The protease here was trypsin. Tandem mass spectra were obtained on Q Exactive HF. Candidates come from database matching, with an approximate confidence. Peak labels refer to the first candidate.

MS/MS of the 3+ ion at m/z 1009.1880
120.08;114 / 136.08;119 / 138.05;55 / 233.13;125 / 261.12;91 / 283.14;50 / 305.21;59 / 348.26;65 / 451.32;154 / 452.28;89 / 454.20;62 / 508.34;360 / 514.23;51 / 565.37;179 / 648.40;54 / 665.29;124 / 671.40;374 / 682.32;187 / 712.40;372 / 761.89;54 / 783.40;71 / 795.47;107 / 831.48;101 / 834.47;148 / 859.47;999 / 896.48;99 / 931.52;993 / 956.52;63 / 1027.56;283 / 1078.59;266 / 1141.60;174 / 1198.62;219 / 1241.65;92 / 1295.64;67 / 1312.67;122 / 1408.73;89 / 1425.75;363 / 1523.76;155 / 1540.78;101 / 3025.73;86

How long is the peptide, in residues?
20 residues in total.

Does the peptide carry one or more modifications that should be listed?
Yes, the peptide is modified: a TMTpro tag on the N-terminus, oxidation on M3 and a TMTpro tag on K20.

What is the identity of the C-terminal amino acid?
Lysine [K].

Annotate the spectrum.
y1 (451.32), y2 (508.34), y3 (671.40), y4 (834.47), y5 (931.52), y6 (1078.59), y7 (1241.65), b1 (452.28), b2 (565.37), b3 (712.40), b4 (859.47), b5 (956.52), b6 (1027.56), b7 (1141.60), b8 (1198.62), b9 (1312.67), b10 (1425.75), b11 (1540.78), b3-CH4SO (648.40), b4-CH4SO (795.47), b9-NH3 (1295.64), b10-NH3 (1408.73), b11-NH3 (1523.76), a4 (831.48), internal PY-CO (233.13), internal PY (261.12), internal PAN (283.14), internal PANGN (454.20), imm. F (120.08), imm. Y (136.08), whole tag (305.21)

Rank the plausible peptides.
(+304.21)-FIM(+15.99)FPANGNIDLMYFPYYGK(+304.21)
Chance of being right: 99%
Alternative assignments: none close

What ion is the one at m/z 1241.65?
The signal at m/z 1241.65 corresponds to y7, namely the last 7 residues (YFPYYGK), charge 1+.

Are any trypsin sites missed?
Missed sites: 0.

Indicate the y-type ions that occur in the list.
y1, y2, y3, y4, y5, y6 and y7.

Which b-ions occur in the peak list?
b1, b2, b3, b4, b5, b6, b7, b8, b9, b10 and b11.